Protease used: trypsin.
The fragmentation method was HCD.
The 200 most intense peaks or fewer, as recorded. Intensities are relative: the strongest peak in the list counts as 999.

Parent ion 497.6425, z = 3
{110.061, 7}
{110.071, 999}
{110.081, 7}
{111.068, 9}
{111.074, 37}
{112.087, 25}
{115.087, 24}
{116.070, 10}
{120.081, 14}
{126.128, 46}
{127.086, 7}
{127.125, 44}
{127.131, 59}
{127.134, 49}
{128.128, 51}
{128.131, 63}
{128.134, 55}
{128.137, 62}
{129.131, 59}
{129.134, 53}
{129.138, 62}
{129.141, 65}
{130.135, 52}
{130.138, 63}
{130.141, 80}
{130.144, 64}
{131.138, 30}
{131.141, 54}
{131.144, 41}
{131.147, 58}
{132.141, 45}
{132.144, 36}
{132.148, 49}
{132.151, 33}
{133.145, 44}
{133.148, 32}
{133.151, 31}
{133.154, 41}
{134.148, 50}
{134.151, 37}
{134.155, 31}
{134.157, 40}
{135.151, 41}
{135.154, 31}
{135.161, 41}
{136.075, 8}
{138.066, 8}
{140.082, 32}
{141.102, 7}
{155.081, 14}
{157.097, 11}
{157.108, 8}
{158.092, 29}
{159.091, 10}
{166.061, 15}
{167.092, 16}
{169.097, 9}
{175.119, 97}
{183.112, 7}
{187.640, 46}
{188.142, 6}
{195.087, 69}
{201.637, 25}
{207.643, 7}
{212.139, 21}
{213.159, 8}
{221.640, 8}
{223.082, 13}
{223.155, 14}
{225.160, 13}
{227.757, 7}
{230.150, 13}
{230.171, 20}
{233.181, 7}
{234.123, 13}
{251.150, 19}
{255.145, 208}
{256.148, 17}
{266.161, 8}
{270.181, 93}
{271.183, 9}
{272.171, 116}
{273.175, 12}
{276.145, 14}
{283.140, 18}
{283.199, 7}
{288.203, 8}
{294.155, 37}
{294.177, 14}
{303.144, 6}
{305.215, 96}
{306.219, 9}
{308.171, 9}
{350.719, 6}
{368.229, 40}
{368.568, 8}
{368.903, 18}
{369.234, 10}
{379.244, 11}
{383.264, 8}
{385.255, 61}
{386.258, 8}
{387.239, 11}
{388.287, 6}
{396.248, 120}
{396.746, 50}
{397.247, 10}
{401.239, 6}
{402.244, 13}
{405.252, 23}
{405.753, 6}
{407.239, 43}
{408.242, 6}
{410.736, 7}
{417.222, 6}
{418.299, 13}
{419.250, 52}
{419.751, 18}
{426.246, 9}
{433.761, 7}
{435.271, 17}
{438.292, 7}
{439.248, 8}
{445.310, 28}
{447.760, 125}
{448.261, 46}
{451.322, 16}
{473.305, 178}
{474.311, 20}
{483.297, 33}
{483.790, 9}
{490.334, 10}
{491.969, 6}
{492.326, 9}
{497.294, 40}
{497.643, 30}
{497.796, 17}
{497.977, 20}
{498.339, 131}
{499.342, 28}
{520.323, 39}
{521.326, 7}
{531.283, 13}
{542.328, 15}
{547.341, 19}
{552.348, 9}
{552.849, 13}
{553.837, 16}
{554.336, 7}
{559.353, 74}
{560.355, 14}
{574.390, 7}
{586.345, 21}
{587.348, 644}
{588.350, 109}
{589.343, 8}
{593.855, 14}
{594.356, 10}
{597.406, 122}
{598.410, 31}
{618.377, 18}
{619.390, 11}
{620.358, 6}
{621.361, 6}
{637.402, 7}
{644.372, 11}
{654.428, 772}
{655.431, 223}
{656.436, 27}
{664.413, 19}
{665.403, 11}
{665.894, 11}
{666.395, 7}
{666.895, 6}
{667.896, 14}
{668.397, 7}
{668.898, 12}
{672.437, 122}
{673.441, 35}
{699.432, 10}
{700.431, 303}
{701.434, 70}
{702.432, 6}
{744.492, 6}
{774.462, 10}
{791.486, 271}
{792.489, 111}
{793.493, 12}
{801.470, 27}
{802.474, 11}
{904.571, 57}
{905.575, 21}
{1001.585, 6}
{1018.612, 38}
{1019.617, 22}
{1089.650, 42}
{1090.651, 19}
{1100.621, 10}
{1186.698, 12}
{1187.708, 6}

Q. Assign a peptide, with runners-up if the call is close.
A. (+304.21)-PANLHGVILPR
Confidence in the match: 99%

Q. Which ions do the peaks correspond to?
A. y1 (175.119), y2 (272.171), y3 (385.255), y5 (597.406), y6 (654.428), y7 (791.486), y7(2+) (396.248), y8 (904.571), y9 (1018.612), y10 (1089.650), b2 (473.305), b3 (587.348), b4 (700.431), b5(2+) (419.250), b6(2+) (447.760), b8(2+) (553.837), y1-18 (157.108), y1-17 (158.092), y2-17 (255.145), y3-17 (368.229), y6-17 (637.402), y7-17 (774.462), y9-17 (1001.585), b5-17(2+) (410.736), b6-17(2+) (439.248), a2 (445.310), a3 (559.353), a4 (672.437), p-17(3+) (491.969), p(3+) (497.643), internal GV (157.097), internal HG-28 (167.092), internal HG (195.087), internal VI (213.159), internal LH-28 (223.155), internal LH (251.150), internal GVI (270.181), internal HGV (294.155), internal LHG (308.171), internal GVIL (383.264), internal LHGV (407.239), imm. H (110.071), imm. R-17 (112.087), whole tag (305.215), reporter (126.128), reporter (127.125), reporter (127.131), reporter (127.134), reporter (128.128), reporter (128.131), reporter (128.134), reporter (128.137), reporter (129.131), reporter (129.134), reporter (129.138), reporter (129.141), reporter (130.135), reporter (130.138), reporter (130.141), reporter (130.144), reporter (131.138), reporter (131.141), reporter (131.144), reporter (131.147), reporter (132.141), reporter (132.144), reporter (132.148), reporter (132.151), reporter (133.145), reporter (133.148), reporter (133.151), reporter (133.154), reporter (134.148), reporter (134.151), reporter (134.155), reporter (134.157), reporter (135.151), reporter (135.154), reporter (135.161), imm. H iso1 (111.074), y2-17 iso1 (256.148), internal GVI iso1 (271.183), y2 iso1 (273.175), whole tag iso1 (306.219), y3-17 iso1 (369.234), y3 iso1 (386.258), y7(2+) iso1 (396.746), y7(2+) iso2 (397.247), internal LHGV iso1 (408.242), b5(2+) iso1 (419.751), b6(2+) iso1 (448.261), b2 iso1 (474.311), p(3+) iso1 (497.977), b8(2+) iso1 (554.336), a3 iso1 (560.355), b3 iso1 (588.350), y5 iso1 (598.410), y6 iso1 (655.431), y6 iso2 (656.436), a4 iso1 (673.441), b4 iso1 (701.434), b4 iso2 (702.432), y7 iso1 (792.489), y7 iso2 (793.493), y8 iso1 (905.575), y9 iso1 (1019.617), y10 iso1 (1090.651)

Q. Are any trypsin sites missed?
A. It has none.

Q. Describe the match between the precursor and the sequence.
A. Calculated m/z 497.6424 implies an error of +0.2 ppm.

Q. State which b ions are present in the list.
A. b2, b3, b4, b5, b6 and b8.

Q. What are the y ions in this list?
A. y1, y2, y3, y5, y6, y7, y8, y9 and y10.